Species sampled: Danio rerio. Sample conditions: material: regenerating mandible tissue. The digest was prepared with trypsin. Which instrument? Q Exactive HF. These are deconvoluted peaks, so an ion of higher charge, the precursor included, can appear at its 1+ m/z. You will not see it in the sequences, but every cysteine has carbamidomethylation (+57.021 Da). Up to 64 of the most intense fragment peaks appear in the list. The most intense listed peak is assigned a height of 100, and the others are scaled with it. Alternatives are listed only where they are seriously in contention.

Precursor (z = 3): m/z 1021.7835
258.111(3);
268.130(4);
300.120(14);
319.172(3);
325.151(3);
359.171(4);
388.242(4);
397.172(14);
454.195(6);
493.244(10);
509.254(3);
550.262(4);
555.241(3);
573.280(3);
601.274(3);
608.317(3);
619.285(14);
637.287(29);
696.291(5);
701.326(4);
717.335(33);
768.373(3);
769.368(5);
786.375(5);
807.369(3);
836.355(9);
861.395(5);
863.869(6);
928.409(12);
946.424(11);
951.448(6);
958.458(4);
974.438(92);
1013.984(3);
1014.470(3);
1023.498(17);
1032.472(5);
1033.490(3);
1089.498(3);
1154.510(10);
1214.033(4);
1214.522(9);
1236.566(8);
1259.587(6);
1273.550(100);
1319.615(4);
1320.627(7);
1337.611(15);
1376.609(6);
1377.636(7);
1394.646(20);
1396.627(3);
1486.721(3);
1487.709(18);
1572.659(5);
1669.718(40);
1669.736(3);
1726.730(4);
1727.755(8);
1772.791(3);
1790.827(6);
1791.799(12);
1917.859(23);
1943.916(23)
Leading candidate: GPP(ox)GPAGSP(ox)GPQGFTGPP(ox)GEP(ox)GEP(ox)GSP(ox)GPMGSR - 70%
Measured neutral mass: 3062.329 Da
Fragment assignments: 258.111 GSP(ox) internal, 268.130 b3, 300.120 P(ox)GE internal, 319.172 y3, 325.151 b4, 359.171 y7(2+), 397.172 PP(ox)GE internal, 493.244 b6, 550.262 b7, 619.285 b8-H2O, 637.287 b8, 717.335 y7, 807.369 b10, 861.395 y9, 863.869 y18(2+), 974.438 y10, 1014.470 b12-H2O, 1032.472 b12, 1089.498 b13, 1214.033 y25(2+), 1236.566 b14, 1273.550 y13, 1319.615 b15-H2O, 1337.611 b15, 1376.609 b16-H2O, 1394.646 b16, 1572.659 y16, 1669.718 y17, 1726.730 y18, 1772.791 b20-H2O